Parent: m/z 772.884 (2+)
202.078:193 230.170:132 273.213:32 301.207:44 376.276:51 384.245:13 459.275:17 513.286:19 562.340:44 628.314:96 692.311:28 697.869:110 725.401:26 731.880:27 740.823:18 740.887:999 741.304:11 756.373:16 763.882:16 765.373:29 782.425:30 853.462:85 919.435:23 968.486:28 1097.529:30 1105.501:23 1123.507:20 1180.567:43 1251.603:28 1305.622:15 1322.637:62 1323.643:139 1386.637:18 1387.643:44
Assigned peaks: 376.276 [y1 +K(+229.16)] | 562.340 [y3 +GE] | 725.401 [y4 +Y] | 782.425 [y5 +G] | 853.462 [y6 +A] | 968.486 [y7 +D] | 1097.529 [y8 +E] | 301.207 [b1 +(+229.16)-A] | 692.311 [b4 +M(+15.99)ED] | 1180.567 [y9-CH4SO] | 384.245 [b2-CH4SO] | 513.286 [b3-CH4SO] | 628.314 [b4-CH4SO] | 756.373 [b6-CH4SO] | 919.435 [b7-CH4SO] | 1105.501 [b9-CH4SO] | 273.213 [a1] | 740.887 [prec-CH4SO^2] | 763.882 [prec-H2O^2] | 230.170 [cleaved tag]
Interpretation: (+229.16)-AM(+15.99)EDAGYGEK(+229.16) (confidence 99%)
Chemical formula: C60[13C]8H107N13[15N]2O23S; Intensity explained: 71%; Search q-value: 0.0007; Order not fixed by the main ion series: G8-E9

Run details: organism=Chryseobacterium sp. P567. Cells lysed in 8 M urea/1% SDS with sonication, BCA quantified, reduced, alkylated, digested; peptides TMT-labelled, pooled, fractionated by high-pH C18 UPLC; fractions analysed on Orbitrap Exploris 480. Conditions of this sample: strain: WX1; material: cells; time: 24 h; medium: doxycycline degradation medium. Digestion was done with trypsin. Tandem mass spectra were obtained on Orbitrap Exploris 480 by means of HCD fragmentation.